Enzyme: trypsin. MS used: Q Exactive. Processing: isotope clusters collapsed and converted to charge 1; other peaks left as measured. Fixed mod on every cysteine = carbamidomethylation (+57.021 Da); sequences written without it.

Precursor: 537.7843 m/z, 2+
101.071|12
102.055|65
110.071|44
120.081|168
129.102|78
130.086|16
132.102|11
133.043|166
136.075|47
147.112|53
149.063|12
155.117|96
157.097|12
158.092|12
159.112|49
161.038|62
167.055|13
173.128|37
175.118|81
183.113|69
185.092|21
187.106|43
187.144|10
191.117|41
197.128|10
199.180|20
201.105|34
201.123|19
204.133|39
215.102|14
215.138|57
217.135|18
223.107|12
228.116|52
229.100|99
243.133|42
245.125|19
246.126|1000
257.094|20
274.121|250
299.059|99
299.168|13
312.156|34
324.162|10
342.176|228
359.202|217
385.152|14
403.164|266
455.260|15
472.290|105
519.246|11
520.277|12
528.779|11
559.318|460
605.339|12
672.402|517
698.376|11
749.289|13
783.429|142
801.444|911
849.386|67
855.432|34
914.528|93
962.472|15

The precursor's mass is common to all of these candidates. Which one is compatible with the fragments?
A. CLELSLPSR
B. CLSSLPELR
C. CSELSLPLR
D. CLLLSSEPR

(A)

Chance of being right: 99%
Annotated peaks:
- imm E, 102.055
- a1, 133.043
- int(PS-CO), 157.097
- y1-NH3, 158.092
- int(LS-CO), 173.128
- y1, 175.118
- int(LS-H2O), 183.113
- int(PS), 185.092
- int(LS), 201.123
- int(LE-CO), 215.138
- int(LE), 243.133
- y2-NH3, 245.125
- a2, 246.126
- b2, 274.121
- y3-NH3, 342.176
- y3, 359.202
- b3-H2O, 385.152
- b3, 403.164
- y4-NH3, 455.260
- y4, 472.290
- prec-H2O++, 528.779
- y5, 559.318
- y6, 672.402
- y7-H2O, 783.429
- y7, 801.444
- y8, 914.528